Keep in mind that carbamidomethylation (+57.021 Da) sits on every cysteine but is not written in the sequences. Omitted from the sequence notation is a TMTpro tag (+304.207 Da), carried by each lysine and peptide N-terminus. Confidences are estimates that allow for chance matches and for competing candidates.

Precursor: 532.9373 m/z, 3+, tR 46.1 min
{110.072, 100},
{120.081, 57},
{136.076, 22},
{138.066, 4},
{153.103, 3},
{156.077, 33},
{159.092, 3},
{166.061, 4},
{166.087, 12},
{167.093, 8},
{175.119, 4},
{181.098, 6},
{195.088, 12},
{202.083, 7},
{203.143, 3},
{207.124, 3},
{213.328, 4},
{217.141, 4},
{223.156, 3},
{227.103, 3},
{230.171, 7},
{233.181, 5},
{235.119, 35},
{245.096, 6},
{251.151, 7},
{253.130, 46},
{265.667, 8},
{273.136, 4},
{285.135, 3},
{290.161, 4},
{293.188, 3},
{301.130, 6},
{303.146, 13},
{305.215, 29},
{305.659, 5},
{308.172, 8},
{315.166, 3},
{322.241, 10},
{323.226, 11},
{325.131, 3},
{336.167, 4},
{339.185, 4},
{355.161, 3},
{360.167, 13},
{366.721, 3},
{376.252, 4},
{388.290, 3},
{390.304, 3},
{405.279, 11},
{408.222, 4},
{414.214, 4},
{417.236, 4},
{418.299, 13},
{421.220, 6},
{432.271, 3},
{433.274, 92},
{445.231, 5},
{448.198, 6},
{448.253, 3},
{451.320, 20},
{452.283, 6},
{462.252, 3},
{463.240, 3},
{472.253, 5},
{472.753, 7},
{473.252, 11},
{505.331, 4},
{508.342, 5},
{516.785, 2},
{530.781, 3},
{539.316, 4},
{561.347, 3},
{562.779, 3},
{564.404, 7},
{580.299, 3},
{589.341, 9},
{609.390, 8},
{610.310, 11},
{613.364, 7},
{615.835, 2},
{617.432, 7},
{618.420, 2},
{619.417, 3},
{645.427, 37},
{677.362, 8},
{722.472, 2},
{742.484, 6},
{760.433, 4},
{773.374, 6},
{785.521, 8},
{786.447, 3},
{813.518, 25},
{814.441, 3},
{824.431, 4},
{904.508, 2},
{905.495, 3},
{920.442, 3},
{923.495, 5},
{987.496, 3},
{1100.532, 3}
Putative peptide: QPM(ox)FYHLGHF
Certainty: almost certain
PTMs: oxidation on M3
Formula: C70[13C]7H106N16[15N]2O17S
Precursor error: +1.3 ppm
Share of listed intensity explained: 47%
Bonds covered: 8 of 9
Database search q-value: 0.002
Protein: Lysosomal acid glucosylceramidase (GBA1, P04062)
Protein positions: 453-462
Measured neutral mass: 1595.790 Da
Stretches of unproven order: P2-M3
What each peak is: [(166.09, "y1"), (303.15, "y2"), (360.17, "y3"), (473.25, "y4"), (610.31, "y5"), (305.66, "y5²⁺"), (773.37, "y6"), (920.44, "y7"), (433.27, "b1"), (677.36, "b3"), (824.43, "b4"), (987.50, "b5"), (562.78, "b6²⁺"), (285.14, "y2-H2O"), (1100.53, "y9-CH4SO"), (613.36, "b3-CH4SO"), (760.43, "b4-CH4SO"), (923.50, "b5-CH4SO"), (405.28, "a1"), (308.17, "int(HLG)"), (414.21, "int(YHL)"), (445.23, "int(HLGH)"), (448.20, "int(FYH)"), (110.07, "H immonium"), (120.08, "F immonium"), (136.08, "Y immonium"), (305.22, "intact tag")]

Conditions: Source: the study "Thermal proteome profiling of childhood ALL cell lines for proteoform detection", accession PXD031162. Sample organism: Homo sapiens. Experimental condition: material: cells; health: childhood B cell precursor acute lymphoblastic leukemia; extract: soluble protein after heat treatment; fraction: 55. Proteolysis was carried out with trypsin. MS instrument: Q Exactive HF | fragmentation: HCD.